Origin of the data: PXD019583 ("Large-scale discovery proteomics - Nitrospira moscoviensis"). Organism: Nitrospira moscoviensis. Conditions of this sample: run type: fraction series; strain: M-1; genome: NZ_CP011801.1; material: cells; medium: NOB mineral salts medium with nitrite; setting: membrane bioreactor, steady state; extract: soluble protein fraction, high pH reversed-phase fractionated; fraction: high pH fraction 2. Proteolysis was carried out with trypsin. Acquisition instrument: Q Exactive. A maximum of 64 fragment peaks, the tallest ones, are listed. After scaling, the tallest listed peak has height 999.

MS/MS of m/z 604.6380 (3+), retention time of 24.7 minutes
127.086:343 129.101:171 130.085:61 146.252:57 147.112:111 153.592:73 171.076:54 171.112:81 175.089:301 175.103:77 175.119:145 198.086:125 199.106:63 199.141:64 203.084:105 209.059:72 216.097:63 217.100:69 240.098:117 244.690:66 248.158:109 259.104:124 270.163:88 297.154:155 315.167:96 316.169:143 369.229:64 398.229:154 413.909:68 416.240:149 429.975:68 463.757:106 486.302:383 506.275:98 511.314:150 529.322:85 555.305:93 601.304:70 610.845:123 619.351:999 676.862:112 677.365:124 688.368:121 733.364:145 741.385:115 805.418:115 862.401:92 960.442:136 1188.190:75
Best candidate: AMEQDPTIGERPSRPK
How sure: probable, 90%
Not ruled out: -
PTMs: none
Formula: C75H126N24O26S
Calculated monoisotopic mass: 1810.8996 Da
Matched intensity: 35%
Source protein: 6,7-dimethyl-8-ribityllumazine synthase (ribE, A0A0K2G9T0)
Residues: 155-170
Protein's organism: Nitrospira moscoviensis
Measured neutral mass: 1810.892 Da
Stretches of unproven order: A1-M2, E3-Q4, P6-I8, G9-P15
Identified fragments:
127.086 343 ?
129.101 171 y1-H2O
130.085 61 y1-NH3
146.252 57 ?
147.112 111 y1
153.592 73 ?
171.076 54 ?
171.112 81 ?
175.089 301 a2
175.103 77 ?
175.119 145 ?
198.086 125 ?
199.106 63 ?
199.141 64 ?
203.084 105 b2
209.059 72 ?
216.097 63 ?
217.100 69 ?
240.098 117 ?
244.690 66 ?
248.158 109 ?
259.104 124 ?
270.163 88 ?
297.154 155 ?
315.167 96 ?
316.169 143 ?
369.229 64 ?
398.229 154 ?
413.909 68 ?
416.240 149 ?
429.975 68 ?
463.757 106 y8++
486.302 383 ?
506.275 98 ?
511.314 150 ?
529.322 85 ?
555.305 93 ?
601.304 70 ?
610.845 123 y11-NH3++
619.351 999 y11++
676.862 112 y12++
677.365 124 y12++ 13C
688.368 121 ?
733.364 145 ?
741.385 115 ?
805.418 115 y14++
862.401 92 ?
960.442 136 ?
1188.190 75 ?